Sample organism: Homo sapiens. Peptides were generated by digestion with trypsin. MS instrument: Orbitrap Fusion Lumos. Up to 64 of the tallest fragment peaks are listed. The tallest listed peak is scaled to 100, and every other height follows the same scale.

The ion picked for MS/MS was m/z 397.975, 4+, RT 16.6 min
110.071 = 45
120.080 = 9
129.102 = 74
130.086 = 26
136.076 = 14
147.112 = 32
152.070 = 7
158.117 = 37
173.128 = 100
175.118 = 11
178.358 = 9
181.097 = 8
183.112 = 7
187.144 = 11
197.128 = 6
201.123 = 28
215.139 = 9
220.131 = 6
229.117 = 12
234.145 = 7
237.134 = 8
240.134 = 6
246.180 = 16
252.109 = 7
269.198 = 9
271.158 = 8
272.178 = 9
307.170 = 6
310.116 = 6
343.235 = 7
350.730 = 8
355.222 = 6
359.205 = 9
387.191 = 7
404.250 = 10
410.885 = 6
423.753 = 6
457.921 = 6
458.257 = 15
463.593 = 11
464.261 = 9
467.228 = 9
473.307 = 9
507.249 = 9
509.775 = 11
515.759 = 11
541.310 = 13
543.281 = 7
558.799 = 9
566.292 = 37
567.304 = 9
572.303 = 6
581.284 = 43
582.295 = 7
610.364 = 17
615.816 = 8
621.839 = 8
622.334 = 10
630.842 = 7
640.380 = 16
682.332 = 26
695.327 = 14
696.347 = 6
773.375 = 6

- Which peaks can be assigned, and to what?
  110.071 [immonium H], 129.102 [y1-H2O], 130.086 [y1-NH3], 147.112 [y1], 173.128 [a2], 183.112 [b2-H2O], 201.123 [b2], 237.134 [HV internal], 246.180 [y2], 252.109 [HN internal], 310.116 [GDH internal], 355.222 [y6²⁺], 410.885 [b11³⁺], 423.753 [y7²⁺], 458.257 [b4], 463.593 [y12³⁺], 464.261 [VHNL internal], 473.307 [y4], 509.775 [y9²⁺], 558.799 [b10²⁺], 610.364 [y5], 615.816 [b11²⁺], 621.839 [y11-H2O²⁺], 622.334 [y11-NH3²⁺], 630.842 [y11²⁺]

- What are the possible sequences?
  SIKELGDHVHNLVK
Est. probability: 0.99

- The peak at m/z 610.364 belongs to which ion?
  The signal at m/z 610.364 corresponds to y5, namely the last 5 residues (HNLVK), charge 1+.

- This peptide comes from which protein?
  Ferritin, mitochondrial (FTMT, Q8N4E7), residues 204 to 217.

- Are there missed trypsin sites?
  Yes, 1: after K3.